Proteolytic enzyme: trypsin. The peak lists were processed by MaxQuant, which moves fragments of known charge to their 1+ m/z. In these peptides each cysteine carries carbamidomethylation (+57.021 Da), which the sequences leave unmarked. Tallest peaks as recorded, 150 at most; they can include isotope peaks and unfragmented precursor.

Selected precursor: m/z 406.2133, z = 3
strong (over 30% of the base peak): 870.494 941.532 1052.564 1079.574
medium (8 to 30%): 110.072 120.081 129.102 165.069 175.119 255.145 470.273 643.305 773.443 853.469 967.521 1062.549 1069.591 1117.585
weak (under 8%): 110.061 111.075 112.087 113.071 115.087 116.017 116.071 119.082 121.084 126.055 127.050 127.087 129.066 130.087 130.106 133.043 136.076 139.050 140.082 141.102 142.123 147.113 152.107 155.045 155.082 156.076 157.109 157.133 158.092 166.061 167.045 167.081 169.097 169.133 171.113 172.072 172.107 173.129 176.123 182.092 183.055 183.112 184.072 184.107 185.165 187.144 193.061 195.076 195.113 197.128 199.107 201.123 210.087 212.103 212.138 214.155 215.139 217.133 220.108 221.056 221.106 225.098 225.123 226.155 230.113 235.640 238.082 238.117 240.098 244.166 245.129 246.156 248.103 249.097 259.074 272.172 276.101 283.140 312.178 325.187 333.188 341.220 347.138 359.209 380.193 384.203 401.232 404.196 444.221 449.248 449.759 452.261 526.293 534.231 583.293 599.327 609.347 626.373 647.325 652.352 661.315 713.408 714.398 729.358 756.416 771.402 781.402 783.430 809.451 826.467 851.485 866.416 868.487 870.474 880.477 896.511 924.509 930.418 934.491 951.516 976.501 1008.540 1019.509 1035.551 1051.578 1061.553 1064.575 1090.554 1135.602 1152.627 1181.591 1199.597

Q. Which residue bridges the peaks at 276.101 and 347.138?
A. The separation is 71.037, consistent with alanine (A) at residue mass 71.037.

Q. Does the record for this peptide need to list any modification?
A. Yes. Mods: oxidation on M1.

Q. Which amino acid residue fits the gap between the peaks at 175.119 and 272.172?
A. The gap comes to 97.053. The residue that fits is proline (P), residue mass 97.053.

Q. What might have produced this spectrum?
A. {"M[+15.9949]QAPFRPTPR": "99%"}

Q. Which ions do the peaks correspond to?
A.
imm(R-NH3): 112.087
imm(F): 120.081
imm(F) M+1: 121.084
internal-AP-CO: 141.102
y1-H2O: 157.109
y1-NH3: 158.092
internal-AP: 169.097
internal-PT-CO: 171.113
y1: 175.119
y1 M+1: 176.123
internal-PT: 199.107
b2-CH4SO: 212.103
internal-PF-CO: 217.133
y4++: 235.640
internal-PF: 245.129
y2-NH3: 255.145
b2-NH3: 259.074
y2: 272.172
b2: 276.101
b3-CH4SO: 283.140
b3: 347.138
b4-CH4SO: 380.193
internal-PFR: 401.232
internal-QAPF: 444.221
y4-H2O: 452.261
y4: 470.273
y9-H2O++: 526.293
internal-PFRPT: 599.327
y5-NH3: 609.347
y5: 626.373
y6-NH3: 756.416
y6: 773.443
y7-NH3: 853.469
y7: 870.494
y8-NH3: 924.509
y8: 941.532
y9-H2O: 1051.578
y9-NH3: 1052.564
y9: 1069.591